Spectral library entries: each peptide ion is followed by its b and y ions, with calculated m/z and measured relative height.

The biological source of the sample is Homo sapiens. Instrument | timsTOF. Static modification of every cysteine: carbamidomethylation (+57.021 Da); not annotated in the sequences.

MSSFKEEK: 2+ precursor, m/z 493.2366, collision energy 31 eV
<peaks>
(276.1554,39) y2+
(405.1980,24) y3+
(533.2930,100) y4+
(680.3614,44) y5+
(710.3178,30) b6+
(767.3934,61) y6+
(839.3604,25) b7+
(854.4254,69) y7+
</peaks>

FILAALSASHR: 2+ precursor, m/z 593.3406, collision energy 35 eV
<peaks>
(261.1598,65) b2+
(399.2099,24) y3+
(445.2809,28) b4+
(470.2470,50) y4+
(557.2791,52) y5+
(670.3631,24) y6+
(741.4002,61) y7+
(812.4373,100) y8+
(925.5214,70) y9+
</peaks>

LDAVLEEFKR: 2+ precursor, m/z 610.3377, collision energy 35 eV
<peaks>
(229.1183,50) b2+
(300.1554,72) b3+
(450.2823,61) y3+
(708.3675,100) y5+
(821.4516,86) y6+
(920.5200,24) y7+
(991.5571,48) y8+
(1106.5841,11) y9+
</peaks>

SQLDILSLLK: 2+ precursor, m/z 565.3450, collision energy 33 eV
<peaks>
(373.2809,30) y3+
(460.3130,87) y4+
(573.3970,100) y5+
(686.4811,53) y6+
(757.4091,65) b7+
(801.5081,33) y7+
(914.5921,90) y8+
(1042.6506,69) y9+
</peaks>

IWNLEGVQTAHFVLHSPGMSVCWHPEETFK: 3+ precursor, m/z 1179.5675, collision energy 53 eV
<peaks>
(414.2136,56) b3+
(524.2715,7) y4+
(750.3668,26) y6+
(852.8791,58) y14++
(965.5021,100) b17++
(1233.5358,17) y9+
(1363.1361,68) y23++
</peaks>

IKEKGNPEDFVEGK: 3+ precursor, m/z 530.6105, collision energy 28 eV
<peaks>
(242.1863,59) b2+
(333.1768,44) y3+
(371.2289,56) b3+
(506.2589,26) b9++
(517.7431,67) y9++
(610.3013,60) y11++
(629.3273,73) b11++
(674.8226,100) y12++
(693.8486,26) b12++
(694.3406,64) y6+
(738.8701,65) y13++
(823.3832,51) y7+
</peaks>

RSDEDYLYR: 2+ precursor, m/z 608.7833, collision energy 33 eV
<peaks>
(338.1823,78) y2+
(359.1674,25) b3+
(603.2369,100) b5+
(614.3297,81) y4+
(729.3566,51) y5+
(766.3002,72) b6+
(858.3992,88) y6+
(879.3843,68) b7+
(973.4261,72) y7+
(1042.4476,49) b8+
(1060.4581,64) y8+
</peaks>

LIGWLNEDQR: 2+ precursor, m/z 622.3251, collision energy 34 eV
<peaks>
(284.1969,100) b3+
(303.1775,23) y2+
(418.2045,59) y3+
(470.2762,49) b4+
(547.2471,49) y4+
(661.2900,39) y5+
(774.3741,55) y6+
(960.4534,33) y7+
(1017.4749,66) y8+
(1130.5588,10) y9+
</peaks>